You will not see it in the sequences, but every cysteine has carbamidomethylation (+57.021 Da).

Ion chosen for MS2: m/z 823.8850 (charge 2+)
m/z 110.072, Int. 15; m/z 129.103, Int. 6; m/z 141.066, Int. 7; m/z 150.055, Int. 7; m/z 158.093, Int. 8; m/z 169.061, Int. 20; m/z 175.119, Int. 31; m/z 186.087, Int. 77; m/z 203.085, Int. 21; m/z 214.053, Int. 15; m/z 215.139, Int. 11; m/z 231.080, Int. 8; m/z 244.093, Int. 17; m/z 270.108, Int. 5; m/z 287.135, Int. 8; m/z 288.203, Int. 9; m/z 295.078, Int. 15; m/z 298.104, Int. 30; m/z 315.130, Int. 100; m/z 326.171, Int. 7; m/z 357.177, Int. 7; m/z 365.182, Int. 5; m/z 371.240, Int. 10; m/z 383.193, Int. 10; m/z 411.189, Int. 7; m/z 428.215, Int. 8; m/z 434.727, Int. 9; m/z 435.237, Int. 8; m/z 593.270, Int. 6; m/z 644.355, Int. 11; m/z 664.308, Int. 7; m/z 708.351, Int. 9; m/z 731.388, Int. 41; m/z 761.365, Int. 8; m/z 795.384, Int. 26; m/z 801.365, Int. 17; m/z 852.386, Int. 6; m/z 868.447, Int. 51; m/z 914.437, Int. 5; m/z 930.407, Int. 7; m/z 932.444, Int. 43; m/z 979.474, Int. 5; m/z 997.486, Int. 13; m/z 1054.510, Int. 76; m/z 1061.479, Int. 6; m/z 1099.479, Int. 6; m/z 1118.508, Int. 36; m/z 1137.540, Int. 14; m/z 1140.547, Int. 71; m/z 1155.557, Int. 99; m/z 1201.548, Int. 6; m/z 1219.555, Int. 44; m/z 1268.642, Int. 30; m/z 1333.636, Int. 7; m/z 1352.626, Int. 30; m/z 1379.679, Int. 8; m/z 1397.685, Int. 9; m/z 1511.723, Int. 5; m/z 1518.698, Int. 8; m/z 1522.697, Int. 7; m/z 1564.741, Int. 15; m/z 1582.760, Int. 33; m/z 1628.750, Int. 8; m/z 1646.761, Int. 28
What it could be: {"ANELTGEHSCIM[Oxidation]LR": "high"}
Monoisotopic mass: 1645.7552 Da; Matched intensity: 69%; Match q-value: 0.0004
Ion assignments: 175.119 y1 +R, 288.203 y2 +L, 435.237 y3 +M[Oxidation], 708.351 y5 +CI, 795.384 y6 +S, 932.444 y7 +H, 1061.479 y8 +E, 1118.508 y9 +G, 1219.555 y10 +T, 186.087 b2 +AN, 315.130 b3 +E, 428.215 b4 +L, 852.386 b8, 371.240 y3-CH4SO, 644.355 y5-CH4SO, 731.388 y6-CH4SO, 868.447 y7-CH4SO, 914.437 y7-H2O, 997.486 y8-CH4SO, 1054.510 y9-CH4SO, 1155.557 y10-CH4SO, 1201.548 y10-H2O, 1268.642 y11-CH4SO, 1397.685 y12-CH4SO, 1511.723 y13-CH4SO, 169.061 b2-NH3, 298.104 b3-NH3, 411.189 b4-NH3, 158.093 a2, 287.135 a3, 1646.761 precursor, 357.177 int(NEL), 110.072 immonium H

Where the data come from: The study covers Spodoptera frugiperda and Trichoplusia ni. Sample details: strain: Sf21; material: cells; extract: tryptic peptides, high pH reversed-phase prefractionated; method: MaxQuant Andromeda peak list, HCD FTMS. Proteins were subjected to digestion with trypsin. Fragment m/z values are singly charged equivalents where a charge could be assigned, and as recorded otherwise.